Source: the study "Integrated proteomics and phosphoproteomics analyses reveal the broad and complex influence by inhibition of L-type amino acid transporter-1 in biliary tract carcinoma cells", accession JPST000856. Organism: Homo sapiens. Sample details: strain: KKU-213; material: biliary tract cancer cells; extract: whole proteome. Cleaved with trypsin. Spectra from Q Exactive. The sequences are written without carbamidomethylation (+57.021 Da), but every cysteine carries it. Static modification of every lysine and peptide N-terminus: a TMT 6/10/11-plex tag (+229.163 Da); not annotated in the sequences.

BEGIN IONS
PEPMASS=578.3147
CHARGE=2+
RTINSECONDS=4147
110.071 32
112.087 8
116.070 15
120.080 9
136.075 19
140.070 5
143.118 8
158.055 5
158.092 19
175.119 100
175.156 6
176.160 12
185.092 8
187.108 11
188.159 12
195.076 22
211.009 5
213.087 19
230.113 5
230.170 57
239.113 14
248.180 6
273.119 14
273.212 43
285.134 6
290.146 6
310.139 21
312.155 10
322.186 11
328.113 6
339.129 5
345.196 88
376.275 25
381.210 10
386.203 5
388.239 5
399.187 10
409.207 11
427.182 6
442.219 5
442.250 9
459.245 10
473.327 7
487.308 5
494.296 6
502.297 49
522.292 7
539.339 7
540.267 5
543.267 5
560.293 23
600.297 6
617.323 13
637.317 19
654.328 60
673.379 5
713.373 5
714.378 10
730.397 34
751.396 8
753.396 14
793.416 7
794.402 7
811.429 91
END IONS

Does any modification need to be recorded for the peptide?
No modification to report.

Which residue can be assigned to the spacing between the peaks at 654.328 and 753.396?
It works out to 99.068, which fits valine (V) (residue mass 99.068).

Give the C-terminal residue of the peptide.
Arginine, written R.

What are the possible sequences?
DPPDVLDR
Match probability: 99%

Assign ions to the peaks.
y1 at 175.119, y7 at 811.429, b1 at 345.196, b4 at 654.328, tag ion at 230.170, y4 at 502.297, PPD internal at 310.139, PD internal at 213.087, y1-NH3 at 158.092, PPDVLD internal at 637.317, y2-NH3 at 273.119, b5 at 753.396, y5 at 617.323, PPDV internal at 409.207, PDV internal at 312.155, y6 at 714.378, b2 at 442.250, PD-CO internal at 185.092, imm(R-NH3) at 112.087, y7-H2O at 793.416, y7-NH3 at 794.402, PPDVL internal at 522.292, y5-NH3 at 600.297, y2 at 290.146, y3-NH3 at 386.203, PDVLD internal at 540.267

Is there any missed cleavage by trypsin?
No, none.

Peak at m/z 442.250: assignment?
Peak m/z 442.250 -> b2: the first 2 residues (DP), charge 1+.